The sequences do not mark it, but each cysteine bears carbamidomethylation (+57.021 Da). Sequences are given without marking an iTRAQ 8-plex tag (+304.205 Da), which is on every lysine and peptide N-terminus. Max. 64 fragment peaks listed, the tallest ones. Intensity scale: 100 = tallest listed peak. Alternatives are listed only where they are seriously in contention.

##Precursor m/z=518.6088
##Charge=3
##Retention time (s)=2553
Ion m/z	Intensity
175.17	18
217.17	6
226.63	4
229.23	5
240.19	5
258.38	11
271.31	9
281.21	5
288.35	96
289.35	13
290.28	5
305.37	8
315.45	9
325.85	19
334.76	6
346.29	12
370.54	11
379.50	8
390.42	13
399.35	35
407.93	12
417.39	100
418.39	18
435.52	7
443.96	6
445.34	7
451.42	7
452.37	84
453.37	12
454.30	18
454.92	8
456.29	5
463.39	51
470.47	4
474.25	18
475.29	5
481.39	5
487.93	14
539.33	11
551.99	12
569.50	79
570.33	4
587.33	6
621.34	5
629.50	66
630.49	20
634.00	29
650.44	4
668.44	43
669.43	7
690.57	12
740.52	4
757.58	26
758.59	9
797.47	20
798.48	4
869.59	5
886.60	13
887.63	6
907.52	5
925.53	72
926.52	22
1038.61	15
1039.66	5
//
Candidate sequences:
- M[Oxidation]SEEQLVELR [near certain]
Modified residues: oxidation on M1 | Formula: C58[13C]7H112N17[15N]O23S | Theoretical neutral mass: 1552.8074 Da | Share of listed intensity explained: 82% | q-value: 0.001 | Measured neutral mass: 1552.805 Da
Labelled peaks: 175.17 y(1), 288.35 y(2), 417.39 y(3), 629.50 y(5), 315.45 y(5)++, 757.58 y(6), 379.50 y(6)++, 886.60 y(7), 443.96 y(7)++, 551.99 y(9)++, 452.37 b(1), 539.33 b(2), 668.44 b(3), 797.47 b(4), 925.53 b(5), 463.39 b(5)++, 1038.61 b(6), 569.50 b(7)++, 634.00 b(8)++, 690.57 b(9)++, 271.31 y(2)-NH3, 740.52 y(6)-NH3, 370.54 y(6)-H2O++, 869.59 y(7)-NH3, 650.44 b(3)-H2O, 907.52 b(5)-H2O, 454.30 b(5)-H2O++, 399.35 y(3)-H2O or b(4)++, 418.39 y(3) M+1, 453.37 b(1) M+1, 630.49 y(5) M+1, 669.43 b(3) M+1, 758.59 y(6) M+1, 798.48 b(4) M+1, 887.63 y(7) M+1, 926.52 b(5) M+1, 1039.66 b(6) M+1

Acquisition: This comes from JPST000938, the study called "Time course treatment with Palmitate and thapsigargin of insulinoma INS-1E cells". The sample is from Rattus rattus. Sample details: material: INS-1E insulinoma cells; strain: INS-1E. Digest: trypsin. MS2 spectra: CID, acquired on LTQ Orbitrap Velos. MS2 resolution: low (0.5 m/z tolerance).